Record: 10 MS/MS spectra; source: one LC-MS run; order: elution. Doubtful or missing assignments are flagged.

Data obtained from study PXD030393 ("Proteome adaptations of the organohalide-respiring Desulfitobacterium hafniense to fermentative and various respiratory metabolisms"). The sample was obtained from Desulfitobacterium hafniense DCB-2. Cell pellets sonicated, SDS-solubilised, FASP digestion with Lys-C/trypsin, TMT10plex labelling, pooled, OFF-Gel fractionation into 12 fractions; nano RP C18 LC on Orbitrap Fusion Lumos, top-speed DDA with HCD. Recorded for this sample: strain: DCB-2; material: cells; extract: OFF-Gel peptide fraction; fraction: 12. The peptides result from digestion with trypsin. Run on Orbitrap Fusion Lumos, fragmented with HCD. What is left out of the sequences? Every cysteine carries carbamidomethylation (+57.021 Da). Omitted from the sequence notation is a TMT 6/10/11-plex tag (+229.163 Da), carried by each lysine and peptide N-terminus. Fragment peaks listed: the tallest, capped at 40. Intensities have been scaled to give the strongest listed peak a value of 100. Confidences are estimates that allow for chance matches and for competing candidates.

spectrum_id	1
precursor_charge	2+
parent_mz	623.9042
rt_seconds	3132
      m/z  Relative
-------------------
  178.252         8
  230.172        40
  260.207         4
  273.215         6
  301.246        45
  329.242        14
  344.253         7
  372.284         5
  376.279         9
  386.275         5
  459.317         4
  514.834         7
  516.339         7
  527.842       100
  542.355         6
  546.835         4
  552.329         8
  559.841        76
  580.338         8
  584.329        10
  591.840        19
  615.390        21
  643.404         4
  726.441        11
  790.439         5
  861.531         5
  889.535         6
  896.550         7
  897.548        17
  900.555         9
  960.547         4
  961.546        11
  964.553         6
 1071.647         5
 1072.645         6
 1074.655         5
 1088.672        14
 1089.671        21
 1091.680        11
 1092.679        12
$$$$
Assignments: cleaved tag = 230.172; y1 = 376.279; b1 = 386.275; prec-NH3++ = 615.390; y6 = 861.531
Proposed peptide: RITEAAK (prob. 0.75); alternatively RLGLSDK (prob. 0.05); alternatively something else (prob. 0.20)
More than one sequence is compatible with the scan.

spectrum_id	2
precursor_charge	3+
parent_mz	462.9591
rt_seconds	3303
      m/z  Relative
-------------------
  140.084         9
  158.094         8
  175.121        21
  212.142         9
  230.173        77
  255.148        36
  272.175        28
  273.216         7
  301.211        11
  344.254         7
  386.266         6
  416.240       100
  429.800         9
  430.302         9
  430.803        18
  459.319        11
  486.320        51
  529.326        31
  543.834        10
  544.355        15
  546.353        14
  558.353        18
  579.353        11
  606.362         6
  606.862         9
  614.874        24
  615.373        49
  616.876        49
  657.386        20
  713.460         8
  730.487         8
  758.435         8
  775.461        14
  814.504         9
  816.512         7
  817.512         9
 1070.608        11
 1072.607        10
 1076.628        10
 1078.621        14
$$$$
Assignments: y1-NH3 = 158.094; y1 = 175.121; cleaved tag = 230.173; y2-NH3 = 255.148; y2 = 272.175; a1 = 273.216; b1 = 301.211; b2 = 416.240; int(TK) = 459.319; y6++ = 486.320; b3 = 529.326; y7++ = 543.834; b6++ = 558.353; b4 = 657.386; y4-NH3 = 713.460; y4 = 730.487; b5 = 758.435
Proposed peptide: ADLQTKPR (prob. 0.99)
Share of listed intensity explained: 58% | Cleavages seen: 7 of 7

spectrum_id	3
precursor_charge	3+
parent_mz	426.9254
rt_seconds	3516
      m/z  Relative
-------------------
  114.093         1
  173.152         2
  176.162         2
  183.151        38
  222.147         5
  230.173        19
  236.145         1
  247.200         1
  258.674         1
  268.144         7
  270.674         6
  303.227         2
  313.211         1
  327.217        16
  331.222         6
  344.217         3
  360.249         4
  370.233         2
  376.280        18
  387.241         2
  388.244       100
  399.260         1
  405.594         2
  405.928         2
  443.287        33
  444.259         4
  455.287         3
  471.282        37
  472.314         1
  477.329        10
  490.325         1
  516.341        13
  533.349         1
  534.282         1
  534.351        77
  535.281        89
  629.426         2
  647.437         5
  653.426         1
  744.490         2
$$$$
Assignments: cleaved tag = 230.173; y3-H2O++ = 258.674; a1 = 303.227; b1 = 331.222; a2 = 360.249; b2-H2O = 370.233; y1 = 376.280; b2 = 388.244; prec-CH4SO+++ = 405.594; prec-CH4SO+++ iso1 = 405.928; b3-CH4SO = 471.282; y2 = 477.329; y3-H2O = 516.341; y3 = 534.351; b3 = 535.281; y4-H2O = 629.426; y4 = 647.437; y5 = 744.490
Proposed peptide: TGM(+15.99)PIGTK (prob. 0.99)
Share of listed intensity explained: 74% | Cleavages seen: 7 of 7

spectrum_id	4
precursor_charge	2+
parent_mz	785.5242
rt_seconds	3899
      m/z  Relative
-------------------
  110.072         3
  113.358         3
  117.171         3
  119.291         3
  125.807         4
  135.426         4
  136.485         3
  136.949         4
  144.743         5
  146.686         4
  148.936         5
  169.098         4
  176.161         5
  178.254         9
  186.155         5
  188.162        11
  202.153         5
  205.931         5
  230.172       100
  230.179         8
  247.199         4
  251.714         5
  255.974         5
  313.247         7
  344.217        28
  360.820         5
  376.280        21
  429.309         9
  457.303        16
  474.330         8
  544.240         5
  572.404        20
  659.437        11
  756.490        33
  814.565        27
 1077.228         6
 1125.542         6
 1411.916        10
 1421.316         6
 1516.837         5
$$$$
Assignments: cleaved tag = 230.172; b1 = 344.217; y1 = 376.280; a2 = 429.309; b2 = 457.303; y3 = 572.404; y4 = 659.437; y5 = 756.490; b3 = 814.565
Proposed peptide: NLKPSPVK (prob. 0.99)
Share of listed intensity explained: 61% | Cleavages seen: 6 of 7

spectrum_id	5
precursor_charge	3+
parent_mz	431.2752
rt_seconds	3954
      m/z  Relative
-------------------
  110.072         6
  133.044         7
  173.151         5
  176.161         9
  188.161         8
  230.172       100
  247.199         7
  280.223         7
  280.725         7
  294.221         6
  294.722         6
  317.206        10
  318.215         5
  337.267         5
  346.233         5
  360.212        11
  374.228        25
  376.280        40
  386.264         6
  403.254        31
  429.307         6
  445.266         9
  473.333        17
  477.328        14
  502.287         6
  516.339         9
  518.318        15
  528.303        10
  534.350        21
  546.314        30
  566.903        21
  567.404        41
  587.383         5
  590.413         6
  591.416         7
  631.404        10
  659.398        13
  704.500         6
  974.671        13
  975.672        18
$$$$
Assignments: cleaved tag = 230.172; y1 = 376.280; b3 = 445.266; y2 = 477.328; y3-H2O = 516.339; a4 = 518.318; b4-H2O = 528.303; y3 = 534.350; b4 = 546.314; a5 = 631.404; b5 = 659.398
Proposed peptide: GTGTLVGTK (prob. 0.99)
Share of listed intensity explained: 47% | Cleavages seen: 6 of 8

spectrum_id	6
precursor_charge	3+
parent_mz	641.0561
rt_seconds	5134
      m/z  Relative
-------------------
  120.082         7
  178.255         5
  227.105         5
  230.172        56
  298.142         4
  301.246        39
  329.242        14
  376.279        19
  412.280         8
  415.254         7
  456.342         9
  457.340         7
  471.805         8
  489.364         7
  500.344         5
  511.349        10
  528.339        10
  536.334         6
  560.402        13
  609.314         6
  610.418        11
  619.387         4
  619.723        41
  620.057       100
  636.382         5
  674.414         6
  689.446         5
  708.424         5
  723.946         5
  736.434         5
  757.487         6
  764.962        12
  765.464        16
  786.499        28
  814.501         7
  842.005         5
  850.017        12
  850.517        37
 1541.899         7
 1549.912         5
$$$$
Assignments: Imm-F = 120.082; cleaved tag = 230.172; int(PEA) = 298.142; a1 = 301.246; b1 = 329.242; y1 = 376.279; b2-CH4SO = 412.280; y6++ = 471.805; y2 = 489.364; b3-CH4SO = 511.349; y3 = 560.402; b4-CH4SO = 610.418; prec-CH4SO+++ = 619.723; b4 = 674.414; y4 = 689.446; b5-CH4SO = 757.487; y5 = 786.499
Proposed peptide: VM(+15.99)VVFGTRPEAIK (prob. 0.99)
Share of listed intensity explained: 50% | Cleavages seen: 8 of 12

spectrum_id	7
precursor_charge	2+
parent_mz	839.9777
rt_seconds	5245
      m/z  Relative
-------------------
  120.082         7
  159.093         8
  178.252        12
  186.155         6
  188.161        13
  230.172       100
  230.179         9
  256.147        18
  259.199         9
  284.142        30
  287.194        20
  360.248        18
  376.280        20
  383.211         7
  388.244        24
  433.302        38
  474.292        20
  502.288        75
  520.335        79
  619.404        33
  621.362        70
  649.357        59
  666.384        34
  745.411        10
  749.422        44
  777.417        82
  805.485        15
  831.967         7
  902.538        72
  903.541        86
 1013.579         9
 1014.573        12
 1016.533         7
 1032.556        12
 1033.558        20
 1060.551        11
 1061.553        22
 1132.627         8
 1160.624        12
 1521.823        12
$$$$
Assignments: Imm-F = 120.082; Imm-W = 159.093; cleaved tag = 230.172; int(PW-CO) = 256.147; a1 = 259.199; int(PW) = 284.142; b1 = 287.194; a2 = 360.248; y1 = 376.280; int(PWV) = 383.211; b2 = 388.244; y2 = 433.302; a3 = 474.292; b3 = 502.288; y3 = 520.335; y4 = 619.404; a4 = 621.362; b4 = 649.357; a5 = 749.422; b5 = 777.417; y5 = 805.485; y6 = 902.538; y7-NH3 = 1013.579; y7-NH3 iso1 = 1014.573; a7 = 1032.556; b7 = 1060.551
Proposed peptide: GTNFQPWVSGK (prob. 0.99)
Share of listed intensity explained: 78% | Cleavages seen: 10 of 10

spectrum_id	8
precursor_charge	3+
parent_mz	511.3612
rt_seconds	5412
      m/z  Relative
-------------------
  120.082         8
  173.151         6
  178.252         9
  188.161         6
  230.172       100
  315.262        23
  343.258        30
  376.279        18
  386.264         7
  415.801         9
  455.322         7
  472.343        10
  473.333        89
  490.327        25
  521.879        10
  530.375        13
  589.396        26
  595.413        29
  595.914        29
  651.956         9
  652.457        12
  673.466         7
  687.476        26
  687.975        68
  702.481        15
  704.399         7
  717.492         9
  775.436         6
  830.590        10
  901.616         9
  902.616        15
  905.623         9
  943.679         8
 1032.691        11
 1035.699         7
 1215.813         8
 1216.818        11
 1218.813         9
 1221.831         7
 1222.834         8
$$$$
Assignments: Imm-F = 120.082; cleaved tag = 230.172; a1 = 315.262; b1 = 343.258; y1 = 376.279; y3++ = 415.801; y2-H2O = 455.322; y4++ = 472.343; y2 = 473.333; b2 = 490.327; y5++ = 521.879; b5++ = 530.375; b3 = 589.396; y6++ = 595.413; y6++ iso1 = 595.914; b4 = 702.481; int(FVIK) = 717.492; y3 = 830.590; y4 = 943.679
Proposed peptide: IFVIKPK (prob. 0.99)
Share of listed intensity explained: 64% | Cleavages seen: 6 of 6

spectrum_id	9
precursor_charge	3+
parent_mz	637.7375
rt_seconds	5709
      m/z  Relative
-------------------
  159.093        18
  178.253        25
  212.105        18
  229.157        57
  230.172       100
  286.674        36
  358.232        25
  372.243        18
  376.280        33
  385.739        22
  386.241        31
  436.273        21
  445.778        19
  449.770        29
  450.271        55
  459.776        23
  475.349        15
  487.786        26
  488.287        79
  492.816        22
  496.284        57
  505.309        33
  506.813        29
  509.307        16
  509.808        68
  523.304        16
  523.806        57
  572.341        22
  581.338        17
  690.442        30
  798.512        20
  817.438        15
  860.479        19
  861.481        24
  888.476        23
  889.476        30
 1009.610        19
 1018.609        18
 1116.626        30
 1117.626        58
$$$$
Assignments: cleaved tag = 230.172; b3++ = 286.674; y1 = 376.280; y2 = 475.349; b7++ = 505.309; b3 = 572.341; y4 = 690.442; b5 = 798.512; b7 = 1009.610
Proposed peptide: RADLIPNLVNTVK (prob. 0.99)
Share of listed intensity explained: 24% | Cleavages seen: 6 of 12

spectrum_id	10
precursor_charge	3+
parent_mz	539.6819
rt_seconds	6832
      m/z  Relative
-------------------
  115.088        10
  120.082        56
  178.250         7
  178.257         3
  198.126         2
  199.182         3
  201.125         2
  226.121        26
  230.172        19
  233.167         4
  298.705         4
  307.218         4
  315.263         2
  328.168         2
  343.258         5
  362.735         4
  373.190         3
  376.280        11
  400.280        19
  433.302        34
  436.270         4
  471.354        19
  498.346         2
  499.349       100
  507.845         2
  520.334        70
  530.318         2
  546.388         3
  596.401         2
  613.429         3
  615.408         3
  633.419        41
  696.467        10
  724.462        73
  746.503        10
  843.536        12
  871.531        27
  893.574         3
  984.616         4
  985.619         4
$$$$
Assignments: Imm-F = 120.082; int(PQ-CO) = 198.126; int(LS) = 201.125; int(PQ) = 226.121; cleaved tag = 230.172; a1 = 315.263; b1 = 343.258; int(PQF) = 373.190; y1 = 376.280; b2 = 400.280; y2 = 433.302; a3 = 471.354; b3 = 499.349; y3 = 520.334; b4 = 596.401; y4-H2O = 615.408; y4 = 633.419; a5 = 696.467; b5 = 724.462; y5 = 746.503; a6 = 843.536; b6 = 871.531; y6 = 893.574; b7 = 984.616; b7 iso1 = 985.619
Proposed peptide: LGVPQFLLSGK (prob. 0.99)
Share of listed intensity explained: 91% | Cleavages seen: 10 of 10